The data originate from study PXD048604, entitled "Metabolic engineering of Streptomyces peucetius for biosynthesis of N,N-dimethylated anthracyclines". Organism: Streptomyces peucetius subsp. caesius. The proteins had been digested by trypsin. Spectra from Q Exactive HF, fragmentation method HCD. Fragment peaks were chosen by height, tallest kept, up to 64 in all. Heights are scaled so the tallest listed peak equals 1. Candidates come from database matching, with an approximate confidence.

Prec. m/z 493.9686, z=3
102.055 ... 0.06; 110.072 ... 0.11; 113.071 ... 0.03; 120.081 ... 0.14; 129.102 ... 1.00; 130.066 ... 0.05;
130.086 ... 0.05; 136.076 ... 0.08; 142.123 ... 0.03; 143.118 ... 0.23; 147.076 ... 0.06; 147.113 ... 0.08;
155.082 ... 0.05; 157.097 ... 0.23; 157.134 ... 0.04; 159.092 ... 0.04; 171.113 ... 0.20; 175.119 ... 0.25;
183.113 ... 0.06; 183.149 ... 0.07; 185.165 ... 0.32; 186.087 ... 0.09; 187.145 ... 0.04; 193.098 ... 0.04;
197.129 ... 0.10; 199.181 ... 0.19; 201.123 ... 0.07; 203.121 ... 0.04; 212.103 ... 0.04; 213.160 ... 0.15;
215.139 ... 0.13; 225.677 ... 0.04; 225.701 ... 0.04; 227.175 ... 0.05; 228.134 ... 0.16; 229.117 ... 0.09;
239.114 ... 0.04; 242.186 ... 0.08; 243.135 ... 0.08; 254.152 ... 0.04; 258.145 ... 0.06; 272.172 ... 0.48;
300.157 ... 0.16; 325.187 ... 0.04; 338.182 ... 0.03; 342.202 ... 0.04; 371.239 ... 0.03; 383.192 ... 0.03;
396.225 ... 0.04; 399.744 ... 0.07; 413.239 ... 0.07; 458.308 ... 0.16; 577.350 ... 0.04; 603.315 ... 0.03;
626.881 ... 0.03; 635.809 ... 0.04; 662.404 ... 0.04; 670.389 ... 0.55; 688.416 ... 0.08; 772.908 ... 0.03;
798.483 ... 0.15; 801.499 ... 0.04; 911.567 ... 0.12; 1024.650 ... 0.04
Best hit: GVAVEILKPDAVLR [99%]
Modifications: none
Calculated mass: 1478.8821 Da
Share of listed intensity explained: 68%
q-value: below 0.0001
Measured neutral mass: 1478.884 Da
Order taken from the database: G1-V2, P9-D10, A11-L13
Assigned peaks:
129.102  a_2
670.389  y_6
185.165  VL-CO internal
175.119  y_1
143.118  VA-CO internal
157.097  b_2
171.113  VA internal
199.181  IL-CO internal
458.308  y_4
228.134  b_3
300.157  AVE internal
798.483  y_7
213.160  VL internal
215.139  EI-CO internal
911.567  y_8
229.117  VE internal
243.135  EI internal
242.186  LK internal
413.239  AVEI internal
201.123  VE-CO internal
399.744  y_7++
102.055  immonium E
227.175  IL internal
577.350  y_10++
342.202  VEI internal
662.404  y_12++
1024.650  y_9
626.881  y_11++
383.192  PDAV internal